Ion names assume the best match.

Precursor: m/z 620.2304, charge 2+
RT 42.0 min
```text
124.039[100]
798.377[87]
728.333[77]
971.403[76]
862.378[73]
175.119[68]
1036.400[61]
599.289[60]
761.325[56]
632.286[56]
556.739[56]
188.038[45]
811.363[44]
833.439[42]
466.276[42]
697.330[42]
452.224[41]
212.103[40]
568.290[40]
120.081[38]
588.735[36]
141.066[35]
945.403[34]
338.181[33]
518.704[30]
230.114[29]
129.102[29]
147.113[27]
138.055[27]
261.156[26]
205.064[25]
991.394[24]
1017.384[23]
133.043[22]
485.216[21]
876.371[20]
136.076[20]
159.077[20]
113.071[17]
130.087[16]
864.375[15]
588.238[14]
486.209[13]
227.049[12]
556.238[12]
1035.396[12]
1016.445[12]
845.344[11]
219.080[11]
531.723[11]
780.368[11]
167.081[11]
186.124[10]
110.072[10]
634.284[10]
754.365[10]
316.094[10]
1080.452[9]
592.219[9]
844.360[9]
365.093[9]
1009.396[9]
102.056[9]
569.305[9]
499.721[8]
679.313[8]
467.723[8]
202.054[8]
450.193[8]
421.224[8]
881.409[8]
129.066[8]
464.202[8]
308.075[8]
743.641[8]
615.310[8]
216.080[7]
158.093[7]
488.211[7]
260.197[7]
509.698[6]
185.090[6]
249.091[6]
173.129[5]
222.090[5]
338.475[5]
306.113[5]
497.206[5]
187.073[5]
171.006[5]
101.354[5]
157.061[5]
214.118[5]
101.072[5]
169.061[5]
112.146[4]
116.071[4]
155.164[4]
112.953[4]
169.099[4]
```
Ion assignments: [(728.333, "y5"), (971.403, "y7-CH4SO"), (175.119, "y1"), (599.289, "y4"), (452.224, "y3"), (120.081, "immonium F"), (141.066, "b2-CH4SO"), (338.181, "y2"), (205.064, "b2"), (1017.384, "y7-H2O"), (133.043, "immonium C(cam)"), (136.076, "immonium Y"), (1035.396, "y7"), (365.093, "b3"), (102.056, "immonium E"), (158.093, "y1-NH3")]
Peptide matches:
- GM[Oxidation]C[Carbamidomethyl]M[Oxidation]EFNYR 0.99
Modifications: oxidation on M2, carbamidomethylation on C3 and oxidation on M4
Protein: GH12158p (anon-WO0140519.42, Q9VFT7)
Species: Drosophila melanogaster
Neutral mass: 1238.446 Da
Residues whose order the peaks leave open: G1-M2
Probable second peptide in the scan: ASAM[Oxidation]TEFYM[Oxidation]R [z=2] - b2 159.077, b3 230.114, y3 485.216, y4 632.286, y5 761.325, y6 862.378

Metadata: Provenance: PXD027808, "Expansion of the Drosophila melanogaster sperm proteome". Sample source (organism): Drosophila melanogaster. Sample details: strain: w1118; material: sperm from seminal vesicles; time: 7 days old; medium: cornmeal medium. Digestion was done with trypsin. Instrument | Q Exactive.